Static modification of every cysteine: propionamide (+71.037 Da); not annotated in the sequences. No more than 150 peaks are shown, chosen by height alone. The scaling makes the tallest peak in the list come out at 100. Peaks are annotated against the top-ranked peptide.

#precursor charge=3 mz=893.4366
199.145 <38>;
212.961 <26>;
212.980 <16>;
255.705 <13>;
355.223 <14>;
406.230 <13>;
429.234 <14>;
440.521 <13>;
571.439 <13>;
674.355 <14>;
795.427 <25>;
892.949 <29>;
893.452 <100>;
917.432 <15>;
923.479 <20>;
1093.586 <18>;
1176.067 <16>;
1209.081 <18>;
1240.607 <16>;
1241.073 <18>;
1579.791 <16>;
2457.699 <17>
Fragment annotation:
m/z 406.230: y4
m/z 795.427: y7 +LFE
m/z 923.479: y8 +Q
m/z 1093.586: y10 +GI
m/z 1240.607: y11 +M(ox)
m/z 1176.067: y21++
m/z 199.145: b2 +VV
m/z 429.234: b4 +ET
Match: VVETEDAYKFAGQM(ox)GIQLFETSAK
Confidence: 90%
Lower-ranked matches: nothing close
Modified residues: oxidation on M14 | Monoisotopic mass: 2677.2945 Da | Mass error: -2.4 ppm | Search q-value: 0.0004 | Measured neutral mass: 2677.288 Da | Stretches of unproven order: E5-Q13, G15-I16, L18-E20, T21-K24

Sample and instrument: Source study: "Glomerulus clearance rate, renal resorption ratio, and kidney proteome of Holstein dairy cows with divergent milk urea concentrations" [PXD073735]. Sample source (organism): Bos taurus. Sample conditions: strain: German Holstein; material: kidney cortex and medulla; medium: total mixed ration, 15% crude protein. Digestion protease: trypsin. Which instrument? Q Exactive HF.